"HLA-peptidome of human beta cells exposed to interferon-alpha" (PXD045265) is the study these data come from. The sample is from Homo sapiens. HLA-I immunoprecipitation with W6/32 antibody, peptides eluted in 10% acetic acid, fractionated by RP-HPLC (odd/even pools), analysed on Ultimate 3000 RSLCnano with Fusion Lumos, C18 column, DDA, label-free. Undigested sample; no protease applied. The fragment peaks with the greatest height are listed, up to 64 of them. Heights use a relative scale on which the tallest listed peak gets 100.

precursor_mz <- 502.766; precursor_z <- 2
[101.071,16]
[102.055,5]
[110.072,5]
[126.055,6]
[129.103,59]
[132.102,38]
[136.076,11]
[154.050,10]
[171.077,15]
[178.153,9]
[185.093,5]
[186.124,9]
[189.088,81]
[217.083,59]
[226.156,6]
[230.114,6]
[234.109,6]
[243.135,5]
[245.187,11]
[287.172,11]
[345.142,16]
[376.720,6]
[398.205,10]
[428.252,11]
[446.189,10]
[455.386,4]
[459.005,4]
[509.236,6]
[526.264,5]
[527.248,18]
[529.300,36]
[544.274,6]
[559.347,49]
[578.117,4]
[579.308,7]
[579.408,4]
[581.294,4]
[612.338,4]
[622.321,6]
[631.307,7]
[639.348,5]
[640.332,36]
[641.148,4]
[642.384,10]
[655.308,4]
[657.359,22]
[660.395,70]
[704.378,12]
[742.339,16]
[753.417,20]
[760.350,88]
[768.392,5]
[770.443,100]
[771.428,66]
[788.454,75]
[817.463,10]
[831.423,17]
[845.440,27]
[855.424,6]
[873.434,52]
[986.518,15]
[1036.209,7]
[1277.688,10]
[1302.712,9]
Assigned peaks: 101.071 is Q immonium; 102.055 is E immonium; 132.102 is y1; 186.124 is int GK; 189.088 is a2; 217.083 is b2; 230.114 is int QT; 243.135 is int EL; 245.187 is y2; 287.172 is int TGK; 345.142 is b3; 428.252 is int GKEL; 446.189 is b4; 559.347 is y5; 631.307 is b6; 642.384 is y6-H2O; 660.395 is y6; 742.339 is b7-H2O; 760.350 is b7; 770.443 is y7-H2O; 771.428 is y7-NH3; 788.454 is y7; 845.440 is a8; 855.424 is b8-H2O; 873.434 is b8
Proposed peptides:
1) SEQTGKELL (confidence 0.99)
Modifications: none; Formula: C42H73N11O17; Theoretical neutral mass: 1003.5186 Da; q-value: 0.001; From protein: ATP-citrate synthase (ACLY, P53396); Protein positions: 7-15; Neutral mass: 1003.517 Da; Residues the ladder does not order: S1-E2, G5-K6